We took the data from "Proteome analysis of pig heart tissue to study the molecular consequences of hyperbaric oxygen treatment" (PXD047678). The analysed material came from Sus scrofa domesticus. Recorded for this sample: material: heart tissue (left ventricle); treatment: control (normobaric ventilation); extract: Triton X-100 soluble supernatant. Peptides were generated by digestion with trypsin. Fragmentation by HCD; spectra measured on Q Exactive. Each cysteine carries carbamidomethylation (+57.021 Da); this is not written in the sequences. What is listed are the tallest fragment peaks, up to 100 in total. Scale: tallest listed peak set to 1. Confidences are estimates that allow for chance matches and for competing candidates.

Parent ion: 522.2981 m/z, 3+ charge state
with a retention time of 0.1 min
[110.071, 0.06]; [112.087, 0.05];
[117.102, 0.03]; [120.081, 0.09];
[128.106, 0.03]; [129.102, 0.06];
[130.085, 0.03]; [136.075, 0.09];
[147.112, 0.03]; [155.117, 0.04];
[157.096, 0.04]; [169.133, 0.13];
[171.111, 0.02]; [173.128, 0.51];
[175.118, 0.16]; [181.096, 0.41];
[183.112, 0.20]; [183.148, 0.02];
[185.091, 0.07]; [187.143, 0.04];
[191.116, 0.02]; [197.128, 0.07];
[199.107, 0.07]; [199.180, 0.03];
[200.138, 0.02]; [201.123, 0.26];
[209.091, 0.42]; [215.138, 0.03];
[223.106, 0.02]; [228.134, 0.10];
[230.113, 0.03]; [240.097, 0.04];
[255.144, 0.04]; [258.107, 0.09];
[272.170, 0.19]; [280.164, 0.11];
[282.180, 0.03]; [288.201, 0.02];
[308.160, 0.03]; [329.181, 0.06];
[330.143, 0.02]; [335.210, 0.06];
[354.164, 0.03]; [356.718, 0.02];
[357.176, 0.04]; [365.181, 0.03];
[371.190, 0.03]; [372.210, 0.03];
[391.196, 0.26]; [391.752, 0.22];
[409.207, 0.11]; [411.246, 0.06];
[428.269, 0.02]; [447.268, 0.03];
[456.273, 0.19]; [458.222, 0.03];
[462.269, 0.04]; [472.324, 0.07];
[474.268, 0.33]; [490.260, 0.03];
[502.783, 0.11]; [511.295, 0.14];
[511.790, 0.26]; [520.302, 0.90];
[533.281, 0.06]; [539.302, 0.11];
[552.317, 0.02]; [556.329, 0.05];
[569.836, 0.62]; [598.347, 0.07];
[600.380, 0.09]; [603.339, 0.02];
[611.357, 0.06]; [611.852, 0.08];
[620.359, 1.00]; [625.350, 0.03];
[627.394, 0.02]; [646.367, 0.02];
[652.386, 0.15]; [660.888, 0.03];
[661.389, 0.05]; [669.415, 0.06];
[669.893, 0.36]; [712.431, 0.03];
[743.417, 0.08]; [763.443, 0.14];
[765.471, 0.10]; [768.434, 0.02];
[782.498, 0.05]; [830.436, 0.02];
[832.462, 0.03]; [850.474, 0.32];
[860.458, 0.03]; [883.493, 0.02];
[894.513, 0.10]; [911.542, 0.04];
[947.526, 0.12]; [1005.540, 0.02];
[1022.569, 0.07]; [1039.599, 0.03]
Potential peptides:
1. EPVTVQEILQRPR [0.99]
Modifications: none
Elemental formula: C68H117N21O21
Intensity explained: 68%
Observed mass: 1563.872 Da
Residues whose order the peaks leave open: E1-P2
Annotation: 620.359 (y_10^2+) | 520.302 (y_8^2+) | 569.836 (y_9^2+) | 173.128 (internal VT-CO) | 209.091 (b_2-H2O) | 669.893 (y_11^2+) | 511.790 (y_8-NH3^2+) | 201.123 (internal VT) | 391.752 (y_6^2+) | 183.112 (internal VT-H2O) | 272.170 (y_2) | 456.273 (y_7^2+) | 175.118 (y_1) | 652.386 (y_5-NH3) | 511.295 (y_8-H2O^2+) | 169.133 (internal PV-CO) | 539.302 (y_4-NH3) | 409.207 (b_4-H2O) | 894.513 (y_7-NH3) | 228.134 (internal VQ) | 765.471 (y_6-NH3) | 258.107 (internal QE) | 611.852 (y_10-NH3^2+) | 197.128 (internal PV) | 1022.569 (y_8-NH3) | 199.107 (a_2) | 669.415 (y_5) | 335.210 (y_5^2+) | 611.357 (y_10-H2O^2+) | 411.246 (y_3-NH3) | 329.181 (internal TVQ) | 556.329 (y_4) | 782.498 (y_6) | 112.087 (imm. R-NH3) | 911.542 (y_7) | 357.176 (internal VQE) | 255.144 (y_2-NH3) | 240.097 (internal QE-H2O) | 371.190 (internal QEI) | 447.268 (y_7-H2O^2+) | 230.113 (internal QE-CO) | 458.222 (internal TVQE) | 308.160 (b_3-H2O) | 660.888 (y_11-H2O^2+) | 1039.599 (y_8) | 428.269 (y_3) | 200.138 (internal VQ-CO)